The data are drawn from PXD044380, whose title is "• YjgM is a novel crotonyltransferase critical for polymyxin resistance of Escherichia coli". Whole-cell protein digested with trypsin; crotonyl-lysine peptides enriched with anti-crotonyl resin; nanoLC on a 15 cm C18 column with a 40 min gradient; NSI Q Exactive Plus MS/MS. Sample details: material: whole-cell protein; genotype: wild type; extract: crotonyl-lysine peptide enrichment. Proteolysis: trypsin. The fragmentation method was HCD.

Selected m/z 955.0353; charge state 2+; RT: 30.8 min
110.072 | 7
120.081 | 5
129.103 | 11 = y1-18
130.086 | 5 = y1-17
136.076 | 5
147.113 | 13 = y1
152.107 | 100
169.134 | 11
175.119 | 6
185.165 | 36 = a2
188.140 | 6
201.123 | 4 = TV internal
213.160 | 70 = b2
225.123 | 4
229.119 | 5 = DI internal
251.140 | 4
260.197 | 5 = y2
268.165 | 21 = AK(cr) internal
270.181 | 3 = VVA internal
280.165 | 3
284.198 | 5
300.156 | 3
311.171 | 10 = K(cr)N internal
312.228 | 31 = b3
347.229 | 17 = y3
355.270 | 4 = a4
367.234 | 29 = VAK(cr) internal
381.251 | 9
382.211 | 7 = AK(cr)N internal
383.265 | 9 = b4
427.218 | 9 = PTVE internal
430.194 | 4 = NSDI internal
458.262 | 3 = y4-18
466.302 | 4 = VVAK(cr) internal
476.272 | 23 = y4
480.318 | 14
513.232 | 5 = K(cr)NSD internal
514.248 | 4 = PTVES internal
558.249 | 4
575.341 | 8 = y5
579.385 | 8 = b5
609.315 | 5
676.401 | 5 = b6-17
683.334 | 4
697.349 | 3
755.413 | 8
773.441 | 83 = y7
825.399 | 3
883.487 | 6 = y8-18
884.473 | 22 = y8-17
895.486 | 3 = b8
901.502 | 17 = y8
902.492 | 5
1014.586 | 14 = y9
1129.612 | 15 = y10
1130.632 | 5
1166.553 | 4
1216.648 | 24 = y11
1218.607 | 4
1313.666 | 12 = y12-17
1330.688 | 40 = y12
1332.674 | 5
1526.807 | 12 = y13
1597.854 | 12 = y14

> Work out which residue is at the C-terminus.
K, lysine.

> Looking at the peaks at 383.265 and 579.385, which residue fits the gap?
The gap amounts to 196.120; the matching residue is lysine (K) with crotonylation at residue mass 196.121.

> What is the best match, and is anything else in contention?
LVVAK(cr)NSDIQPTVESLK (0.99)

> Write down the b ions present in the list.
b2, b3, b4, b5 and b8.

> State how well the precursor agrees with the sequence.
The computed m/z is 955.0357; the error is therefore -0.4 ppm.